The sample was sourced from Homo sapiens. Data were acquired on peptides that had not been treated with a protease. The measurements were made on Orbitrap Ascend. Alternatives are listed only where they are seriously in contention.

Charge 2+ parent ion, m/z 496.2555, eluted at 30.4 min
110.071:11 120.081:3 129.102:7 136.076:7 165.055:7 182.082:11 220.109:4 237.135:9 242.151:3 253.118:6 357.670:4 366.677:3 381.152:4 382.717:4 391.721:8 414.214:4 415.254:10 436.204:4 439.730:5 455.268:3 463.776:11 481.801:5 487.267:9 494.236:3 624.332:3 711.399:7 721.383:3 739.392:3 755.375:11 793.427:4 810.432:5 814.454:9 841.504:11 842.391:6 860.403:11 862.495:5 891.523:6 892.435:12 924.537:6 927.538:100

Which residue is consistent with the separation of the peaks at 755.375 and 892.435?
For a gap of 137.060, the match is histidine (H), with residue mass 137.059.

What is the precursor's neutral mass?
(m/z − 1.00728) × 2 = 990.496 Da.

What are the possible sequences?
  VHMKGSVAY [confident]

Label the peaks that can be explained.
imm(H) 110.071; imm(Y) 136.076; y1 182.082; b2 237.135; y2 253.118; y6 624.332; a7 711.399; b7-H2O 721.383; b7 739.392; y7 755.375; b8 810.432; y8 892.435